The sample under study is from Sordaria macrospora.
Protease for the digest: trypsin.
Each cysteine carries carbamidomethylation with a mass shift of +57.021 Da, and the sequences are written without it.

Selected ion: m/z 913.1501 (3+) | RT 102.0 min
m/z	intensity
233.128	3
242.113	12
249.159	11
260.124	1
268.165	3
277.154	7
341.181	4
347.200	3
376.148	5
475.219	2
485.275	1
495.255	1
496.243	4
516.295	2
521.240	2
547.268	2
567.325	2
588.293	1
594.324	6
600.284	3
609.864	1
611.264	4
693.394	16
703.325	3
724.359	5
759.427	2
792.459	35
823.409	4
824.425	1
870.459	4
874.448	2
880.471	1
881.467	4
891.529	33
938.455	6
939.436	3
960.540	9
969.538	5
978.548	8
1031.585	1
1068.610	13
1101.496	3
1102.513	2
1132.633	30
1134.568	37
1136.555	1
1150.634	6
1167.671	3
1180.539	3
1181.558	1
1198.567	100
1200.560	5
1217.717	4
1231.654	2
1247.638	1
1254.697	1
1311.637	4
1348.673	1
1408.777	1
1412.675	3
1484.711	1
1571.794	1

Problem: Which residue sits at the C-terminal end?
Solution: Lysine, written K.

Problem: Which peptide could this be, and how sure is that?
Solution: YLPPATQVVVVSATLPYDVLDM[Oxidation]TTK (99%)

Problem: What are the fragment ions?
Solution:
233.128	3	unknown
242.113	12	internal SAT-H2O
249.159	11	a2
260.124	1	internal SAT
268.165	3	unknown
277.154	7	b2
341.181	4	unknown
347.200	3	unknown
376.148	5	internal PYD
475.219	2	internal PYDV
485.275	1	unknown
495.255	1	internal PPATQ
496.243	4	y4
516.295	2	unknown
521.240	2	unknown
547.268	2	y5-CH4SO
567.325	2	unknown
588.293	1	unknown
594.324	6	internal PPATQV
600.284	3	unknown
609.864	1	unknown
611.264	4	y5
693.394	16	unknown
703.325	3	internal PYDVLD
724.359	5	y6
759.427	2	unknown
792.459	35	unknown
823.409	4	y7
824.425	1	unknown
870.459	4	b8
874.448	2	y8-CH4SO
880.471	1	unknown
881.467	4	unknown
891.529	33	unknown
938.455	6	y8
939.436	3	unknown
960.540	9	unknown
969.538	5	b9
978.548	8	unknown
1031.585	1	unknown
1068.610	13	b10
1101.496	3	y9
1102.513	2	unknown
1132.633	30	unknown
1134.568	37	y10-CH4SO
1136.555	1	unknown
1150.634	6	b11-NH3
1167.671	3	b11
1180.539	3	y10-H2O
1181.558	1	y10-NH3
1198.567	100	y10
1200.560	5	unknown
1217.717	4	unknown
1231.654	2	unknown
1247.638	1	y11-CH4SO
1254.697	1	b12
1311.637	4	y11
1348.673	1	unknown
1408.777	1	b14-H2O
1412.675	3	y12
1484.711	1	unknown
1571.794	1	unknown

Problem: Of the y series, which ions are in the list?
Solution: y4, y5, y6, y7, y8, y9, y10, y11 and y12.

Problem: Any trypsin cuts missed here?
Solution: Zero.